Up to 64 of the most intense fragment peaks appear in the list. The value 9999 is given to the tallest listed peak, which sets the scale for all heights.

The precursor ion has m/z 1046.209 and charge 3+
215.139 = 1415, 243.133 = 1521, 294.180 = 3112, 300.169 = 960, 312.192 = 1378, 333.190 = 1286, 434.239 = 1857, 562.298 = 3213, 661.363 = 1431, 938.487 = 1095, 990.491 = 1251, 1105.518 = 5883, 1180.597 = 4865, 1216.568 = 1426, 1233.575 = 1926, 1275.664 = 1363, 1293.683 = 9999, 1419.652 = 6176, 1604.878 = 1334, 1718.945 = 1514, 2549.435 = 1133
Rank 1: ELLGLQNHFQLPTIIWQDNSQVQTWK
Confidence in the match: 90%
PTMs: none | Formula: C144H218N38O41 | Backbone bonds with an ion: 12 of 25 | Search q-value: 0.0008 | From protein: Xaa-Pro dipeptidyl-peptidase (pepX, Q8DVS2) | Position in protein: 521-546 | Neutral mass: 3135.605 Da
Assigned peaks: 1293.68 = b11 | 1419.65 = y11 | 1105.52 = y9 | 1180.60 = b10 | 562.30 = y4 | 294.18 = internal LPT-H2O | 1233.58 = y10 | 434.24 = y3 | 243.13 = b2 | 661.36 = y5 | 1216.57 = y10-NH3 | 215.14 = a2 | 312.19 = internal LPT | 1275.66 = b11-H2O | 1604.88 = b14 | 333.19 = y2 | 990.49 = y8 | 300.17 = internal IW

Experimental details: Sample from Streptococcus mutans serotype C. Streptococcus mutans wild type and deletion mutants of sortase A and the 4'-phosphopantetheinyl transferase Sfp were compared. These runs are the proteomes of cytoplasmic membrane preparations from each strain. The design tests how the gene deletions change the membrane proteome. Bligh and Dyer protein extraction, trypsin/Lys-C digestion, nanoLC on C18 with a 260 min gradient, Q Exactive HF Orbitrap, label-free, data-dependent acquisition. Experimental condition: material: cytoplasmic membrane; medium: Terleckyj defined medium; genotype: srtA deletion. The enzyme used for digestion was trypsin. Analysis was carried out on Q Exactive HF.